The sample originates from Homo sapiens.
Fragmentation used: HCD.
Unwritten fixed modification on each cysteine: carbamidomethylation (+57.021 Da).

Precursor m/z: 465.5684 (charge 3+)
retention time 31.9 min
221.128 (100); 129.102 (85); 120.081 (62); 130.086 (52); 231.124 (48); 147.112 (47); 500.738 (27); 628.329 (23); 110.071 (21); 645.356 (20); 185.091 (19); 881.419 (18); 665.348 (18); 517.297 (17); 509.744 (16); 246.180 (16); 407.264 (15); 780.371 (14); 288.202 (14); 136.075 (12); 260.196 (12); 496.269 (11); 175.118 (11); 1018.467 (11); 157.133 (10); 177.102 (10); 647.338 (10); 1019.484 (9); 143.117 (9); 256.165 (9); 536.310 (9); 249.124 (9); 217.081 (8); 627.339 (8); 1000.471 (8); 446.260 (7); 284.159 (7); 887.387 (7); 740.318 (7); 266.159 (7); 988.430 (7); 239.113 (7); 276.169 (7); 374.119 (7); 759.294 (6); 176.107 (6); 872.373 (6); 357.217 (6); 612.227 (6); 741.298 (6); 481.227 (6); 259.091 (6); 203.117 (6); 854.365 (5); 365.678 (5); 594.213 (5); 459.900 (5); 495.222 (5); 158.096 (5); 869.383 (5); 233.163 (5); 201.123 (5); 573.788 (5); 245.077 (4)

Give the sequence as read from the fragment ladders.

The precursor at m/z 465.5684 with charge 3+ has a neutral mass of 1393.683 Da.

y series read C-terminus first; origin at water plus a proton (19.018):
y1 147.112: +128.094 = K
y2 260.196: +113.084 = L/I
y3 407.264: +147.068 = F
y4 536.310: +129.046 = E
y5 665.348: +129.038 = E
y6 780.371: +115.023 = D
y7 881.419: +101.048 = T
y8 1018.467: +137.048 = H
MH+ exceeds the last y ion by 376.22, corresponding to a gap that this step does not resolve

Stepping through the b ions from the N-terminus, beginning from a proton (1.007):
b2 249.124: +248.117 = tentatively F + T, order unknown
b ion 988.430: +739.306 = a gap that this step does not resolve
Mass difference, last b ion to MH+ minus H2O: 388.25 = a gap that this step does not resolve

Between the cleavages of b 249.124 and y 1018.467, by the precursor mass: 128.11 = K

The steps fix (248.117 Da)KHTDEEFLK, where a mass stands for residues that they leave open. Read L as L or I.

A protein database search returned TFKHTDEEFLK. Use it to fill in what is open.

248.117: TF, 248.116 by calculation
The whole peptide comes to 1393.688 Da, against 1393.683 measured.

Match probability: 99%
Fragment assignments: 147.112 y1 +K; 260.196 y2 +L; 407.264 y3 +F; 536.310 y4 +E; 665.348 y5 +E; 780.371 y6 +D; 881.419 y7 +T; 1018.467 y8 +H; 509.744 y8^2+; 573.788 y9^2+ +K; 249.124 b2 +TF; 365.678 b6^2+; 988.430 b8 +EE; 129.102 y1-H2O; 130.086 y1-NH3; 1000.471 y8-H2O; 500.738 y8-H2O^2+; 496.269 b4-H2O; 221.128 a2; 459.900 precursor-NH3^3+; 217.081 int(TD); 239.113 int(HT); 245.077 int(DE); 259.091 int(EE); 266.159 int(KH); 276.169 int(FK); 374.119 int(DEE); 110.071 Imm-H; 120.081 Imm-F